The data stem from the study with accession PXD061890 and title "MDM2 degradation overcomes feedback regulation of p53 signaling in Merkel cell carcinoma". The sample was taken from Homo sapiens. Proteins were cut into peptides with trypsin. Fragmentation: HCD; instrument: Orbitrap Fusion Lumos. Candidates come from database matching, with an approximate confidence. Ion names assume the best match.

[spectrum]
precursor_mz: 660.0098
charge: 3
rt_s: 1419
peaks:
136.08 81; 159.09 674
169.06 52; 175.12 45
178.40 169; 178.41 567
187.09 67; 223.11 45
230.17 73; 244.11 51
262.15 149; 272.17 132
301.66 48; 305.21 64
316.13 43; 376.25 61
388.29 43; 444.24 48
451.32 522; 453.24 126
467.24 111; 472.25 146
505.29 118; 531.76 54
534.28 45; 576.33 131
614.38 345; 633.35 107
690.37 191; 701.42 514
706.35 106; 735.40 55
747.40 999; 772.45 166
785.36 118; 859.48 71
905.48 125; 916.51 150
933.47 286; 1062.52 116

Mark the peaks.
[(451.32, "y1 +K(tmtpro)"), (614.38, "y2 +Y"), (701.42, "y3 +S"), (772.45, "y4 +A"), (859.48, "y5 +S"), (916.51, "y6 +G"), (376.25, "b1 +(tmtpro)-A"), (505.29, "b2 +E"), (576.33, "b3 +A"), (633.35, "b4 +G"), (690.37, "b5 +G"), (747.40, "b6 +G"), (933.47, "b7 +W"), (1062.52, "b8 +E"), (905.48, "a7"), (244.11, "int. GW"), (316.13, "int. WE"), (136.08, "immonium Y"), (159.09, "immonium W"), (305.21, "tag ion")]

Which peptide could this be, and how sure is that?
(tmtpro)-AEAGGGWEGSASYK(tmtpro)
Match probability: 0.99
Other candidates: nothing close

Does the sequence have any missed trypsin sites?
No, none.

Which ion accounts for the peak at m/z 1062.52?
The ion b8 accounts for m/z 1062.52: the first 8 residues (AEAGGGWE), charge 1+.